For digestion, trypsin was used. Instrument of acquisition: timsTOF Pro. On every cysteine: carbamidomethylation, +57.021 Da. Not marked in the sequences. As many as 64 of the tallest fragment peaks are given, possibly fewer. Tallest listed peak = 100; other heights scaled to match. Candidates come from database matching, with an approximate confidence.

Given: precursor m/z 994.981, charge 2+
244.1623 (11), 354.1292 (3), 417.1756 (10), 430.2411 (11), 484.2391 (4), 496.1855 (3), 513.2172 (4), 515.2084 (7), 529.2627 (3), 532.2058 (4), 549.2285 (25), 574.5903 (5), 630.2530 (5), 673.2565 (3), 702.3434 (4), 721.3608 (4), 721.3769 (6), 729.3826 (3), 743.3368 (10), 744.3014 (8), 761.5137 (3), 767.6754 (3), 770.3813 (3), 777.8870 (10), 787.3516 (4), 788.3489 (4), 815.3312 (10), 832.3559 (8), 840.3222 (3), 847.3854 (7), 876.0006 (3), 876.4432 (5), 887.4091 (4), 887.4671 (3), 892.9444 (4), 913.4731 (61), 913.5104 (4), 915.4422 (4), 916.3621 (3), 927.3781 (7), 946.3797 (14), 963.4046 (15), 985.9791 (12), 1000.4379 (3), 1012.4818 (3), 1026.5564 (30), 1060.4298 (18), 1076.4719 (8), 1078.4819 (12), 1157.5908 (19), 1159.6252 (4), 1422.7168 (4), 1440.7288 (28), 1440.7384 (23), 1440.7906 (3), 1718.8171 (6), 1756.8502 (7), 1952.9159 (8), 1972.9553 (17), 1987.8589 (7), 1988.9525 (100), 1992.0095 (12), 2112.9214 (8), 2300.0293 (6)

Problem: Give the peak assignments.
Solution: 244.1623 (y2); 430.2411 (y3); 729.3826 (y6); 913.4731 (y8); 1026.5564 (y9); 1157.5908 (y10); 1440.7384 (y12); 777.8870 (y13^2+); 1756.8502 (y15); 549.2285 (b5); 832.3559 (b7); 963.4046 (b8); 1076.4719 (b9); 1422.7168 (y12-H2O); 417.1756 (b4-H2O); 532.2058 (b5-NH3); 815.3312 (b7-NH3); 946.3797 (b8-NH3); 985.9791 (parent-H2O^2+); 1988.9525 (parent); 484.2391 (PSDLA internal)

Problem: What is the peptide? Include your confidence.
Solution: MTTTNPWMLPSDLAWPK 99%

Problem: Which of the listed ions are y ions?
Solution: y2, y3, y6, y8, y9, y10, y12, y13 and y15.

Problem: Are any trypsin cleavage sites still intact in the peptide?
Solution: Missed sites: 0.

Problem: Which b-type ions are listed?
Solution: b5, b7, b8 and b9.

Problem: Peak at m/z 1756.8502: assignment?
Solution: The signal at m/z 1756.8502 corresponds to y15, namely the last 15 residues (TTNPWMLPSDLAWPK), charge 1+.